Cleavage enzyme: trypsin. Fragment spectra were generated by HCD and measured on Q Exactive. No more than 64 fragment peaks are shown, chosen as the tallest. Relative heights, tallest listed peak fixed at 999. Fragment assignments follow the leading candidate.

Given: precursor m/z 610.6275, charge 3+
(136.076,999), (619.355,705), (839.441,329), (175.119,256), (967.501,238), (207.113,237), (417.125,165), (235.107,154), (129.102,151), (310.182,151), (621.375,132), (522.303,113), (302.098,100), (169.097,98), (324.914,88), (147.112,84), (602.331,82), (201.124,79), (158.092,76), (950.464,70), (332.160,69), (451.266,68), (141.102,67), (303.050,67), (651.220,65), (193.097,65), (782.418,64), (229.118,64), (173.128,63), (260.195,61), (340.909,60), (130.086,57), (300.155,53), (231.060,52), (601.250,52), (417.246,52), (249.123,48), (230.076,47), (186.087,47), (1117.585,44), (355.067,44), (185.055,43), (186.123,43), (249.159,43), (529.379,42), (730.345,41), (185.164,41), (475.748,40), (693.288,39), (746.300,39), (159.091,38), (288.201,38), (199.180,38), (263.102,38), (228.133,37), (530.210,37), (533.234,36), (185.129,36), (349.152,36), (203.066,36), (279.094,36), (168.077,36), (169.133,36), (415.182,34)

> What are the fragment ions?
y1 175.12, y2 288.20, y3 451.27, y4 522.30, y5 619.36, y5^2 310.18, y6 782.42, y7 839.44, y8 967.50, b2 235.11, b6 651.22, y1-17 158.09, y5-17 602.33, y8-17 950.46, b7-18 746.30, a2 207.11, int. PA-28 141.10, int. PA 169.10, int. QG 186.09, int. DL-28 201.12, int. DD-28 203.07, int. VQ 228.13, int. DL 229.12, int. DD 231.06, int. ADL 300.16, int. DDA 302.10, int. YPA 332.16, int. QGY 349.15, int. DADL 415.18, int. DDAD 417.13, immonium Y 136.08

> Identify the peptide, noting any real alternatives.
AYDDADLVQGYPAYIR - 0.99

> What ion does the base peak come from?
The peak at m/z 136.076 belongs to immonium Y, i.e. the immonium ion of tyrosine.

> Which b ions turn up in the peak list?
b2 and b6.

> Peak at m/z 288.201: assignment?
Peak at m/z 288.201, assigned y2: the last 2 residues (IR), charge 1+.

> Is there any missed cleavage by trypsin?
The peptide contains none.